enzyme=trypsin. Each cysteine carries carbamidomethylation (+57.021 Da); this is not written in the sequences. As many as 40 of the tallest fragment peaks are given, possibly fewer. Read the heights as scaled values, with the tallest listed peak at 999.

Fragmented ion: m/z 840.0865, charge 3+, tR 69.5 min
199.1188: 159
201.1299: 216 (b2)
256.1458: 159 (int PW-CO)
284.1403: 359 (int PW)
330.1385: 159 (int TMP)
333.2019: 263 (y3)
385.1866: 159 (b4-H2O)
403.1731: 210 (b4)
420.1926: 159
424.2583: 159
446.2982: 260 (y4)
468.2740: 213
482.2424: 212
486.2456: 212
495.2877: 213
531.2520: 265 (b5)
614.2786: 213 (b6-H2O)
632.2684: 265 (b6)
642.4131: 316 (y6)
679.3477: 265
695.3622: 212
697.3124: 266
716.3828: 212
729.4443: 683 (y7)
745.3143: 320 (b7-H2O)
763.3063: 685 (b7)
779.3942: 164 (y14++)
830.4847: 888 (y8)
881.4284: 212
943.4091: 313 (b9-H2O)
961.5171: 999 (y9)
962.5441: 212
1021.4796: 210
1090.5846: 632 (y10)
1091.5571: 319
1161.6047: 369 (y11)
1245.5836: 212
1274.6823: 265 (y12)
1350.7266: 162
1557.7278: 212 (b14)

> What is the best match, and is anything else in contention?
{"LSDSQTMPTPWLAEMTSPVISVK": "99%"}

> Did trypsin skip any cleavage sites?
Zero missed sites.

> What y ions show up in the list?
y3, y4, y6, y7, y8, y9, y10, y11, y12 and y14.